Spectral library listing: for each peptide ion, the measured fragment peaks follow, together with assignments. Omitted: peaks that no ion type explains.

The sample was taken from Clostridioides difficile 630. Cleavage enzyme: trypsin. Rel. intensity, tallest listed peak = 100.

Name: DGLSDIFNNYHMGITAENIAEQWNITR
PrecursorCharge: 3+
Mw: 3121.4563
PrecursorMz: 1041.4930
mz | Abundance | label
503.294 | 6 | y4
689.374 | 16 | y5
800.404 | 4 | y6-NH3
817.433 | 22 | y6
928.463 | 4 | y7-H2O
946.476 | 38 | y7
1000.482 | 5 | y8-NH3
1017.513 | 100 | y8
1130.599 | 15 | y9
1227.616 | 4 | y10-NH3
1244.645 | 31 | y10
1276.555 | 9 | b11
1355.668 | 7 | y11-H2O
1373.676 | 13 | y11
1407.609 | 9 | b12
1444.716 | 13 | y12
1545.789 | 24 | y13
1559.712 | 11 | b14-H2O
1577.718 | 36 | b14
2105.953 | 9 | b19
2357.088 | 4 | y20-H2O
2505.166 | 9 | y21-NH3
2522.191 | 21 | y21
2635.260 | 5 | y22
2716.229 | 6 | b24-H2O
2837.359 | 6 | y24
2847.327 | 8 | b25
Conf.: 0.99

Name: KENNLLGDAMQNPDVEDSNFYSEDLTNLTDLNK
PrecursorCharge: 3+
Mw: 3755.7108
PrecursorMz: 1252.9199
mz | Abundance | label
489.266 | 4 | y4
556.224 | 4 | internal PDVED
590.315 | 8 | y5
703.397 | 10 | y6
712.399 | 9 | b6
800.412 | 3 | y7-NH3
817.441 | 21 | y7
884.448 | 12 | b8
918.489 | 30 | y8
955.480 | 8 | b9
1031.573 | 31 | y9
1086.526 | 12 | b10
1146.601 | 31 | y10
1196.571 | 8 | b11-H2O
1214.579 | 48 | b11
1257.632 | 8 | y11-H2O
1275.638 | 21 | y11
1311.600 | 28 | b12-NH3
1328.632 | 99 | b12
1344.664 | 12 | y12-H2O
1362.674 | 100 | y12
1639.786 | 13 | b15
Conf.: 0.99

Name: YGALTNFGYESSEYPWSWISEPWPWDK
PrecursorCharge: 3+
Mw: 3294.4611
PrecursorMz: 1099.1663
mz | Abundance | label
399.166 | 5 | internal PWD
527.262 | 6 | y4-H2O
545.275 | 25 | y4
682.300 | 18 | internal PWPWD
731.349 | 5 | y5
750.346 | 5 | b7-NH3
810.395 | 11 | y6-H2O
828.406 | 100 | y6
939.440 | 50 | y7-H2O
957.452 | 5 | y7
970.438 | 6 | b9-NH3
1044.481 | 100 | y8
1081.470 | 9 | y17-H2O^2
1157.567 | 75 | y9
1185.523 | 6 | b11-H2O
1203.528 | 5 | b11
1343.657 | 52 | y10
1401.606 | 19 | b13-H2O
1412.692 | 5 | y11-H2O
1419.626 | 11 | b13
1430.687 | 55 | y11
1529.655 | 23 | y25-NH3^2
1564.682 | 38 | b14-H2O
1565.630 | 6 | b14-NH3
1566.736 | 6 | y26^2
1582.690 | 19 | b14
1616.761 | 7 | y12
Conf.: 0.99